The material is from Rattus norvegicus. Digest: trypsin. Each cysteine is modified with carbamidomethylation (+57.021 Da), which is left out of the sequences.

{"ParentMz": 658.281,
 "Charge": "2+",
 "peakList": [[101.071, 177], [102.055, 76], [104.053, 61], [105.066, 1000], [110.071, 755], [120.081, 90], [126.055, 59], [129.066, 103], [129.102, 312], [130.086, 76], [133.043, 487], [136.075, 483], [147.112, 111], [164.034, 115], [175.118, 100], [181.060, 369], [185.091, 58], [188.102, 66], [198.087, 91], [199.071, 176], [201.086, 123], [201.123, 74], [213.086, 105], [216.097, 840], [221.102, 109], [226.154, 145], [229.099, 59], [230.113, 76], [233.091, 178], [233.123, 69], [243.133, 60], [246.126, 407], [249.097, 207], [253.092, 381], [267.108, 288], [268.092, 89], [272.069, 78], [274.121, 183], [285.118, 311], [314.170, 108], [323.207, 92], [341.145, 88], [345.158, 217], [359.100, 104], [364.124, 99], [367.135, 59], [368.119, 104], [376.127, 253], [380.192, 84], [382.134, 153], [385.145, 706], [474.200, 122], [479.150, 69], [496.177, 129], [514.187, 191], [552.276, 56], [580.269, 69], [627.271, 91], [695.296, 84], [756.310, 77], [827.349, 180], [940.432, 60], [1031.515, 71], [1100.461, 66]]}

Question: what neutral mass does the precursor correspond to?
1314.547 Da, obtained as 2 × (m/z − 1.00728).

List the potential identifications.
{"SQCLAEIEHDN": "very high, 99%"}

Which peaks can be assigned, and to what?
{"385.145": "y3", "514.187": "y4", "627.271": "y5", "756.310": "y6", "827.349": "y7", "940.432": "y8", "1100.461": "y9", "216.097": "b2", "376.127": "b3", "367.135": "y3-H2O", "368.119": "y3-NH3", "496.177": "y4-H2O", "198.087": "b2-H2O", "199.071": "b2-NH3", "359.100": "b3-NH3", "188.102": "a2", "314.170": "int(LAE)", "345.158": "int(CLA)", "364.124": "int(EHD-H2O)", "380.192": "int(IEH)", "382.134": "int(EHD)", "474.200": "int(CLAE)", "101.071": "imm. Q", "102.055": "imm. E", "110.071": "imm. H", "133.043": "imm. C(cam)"}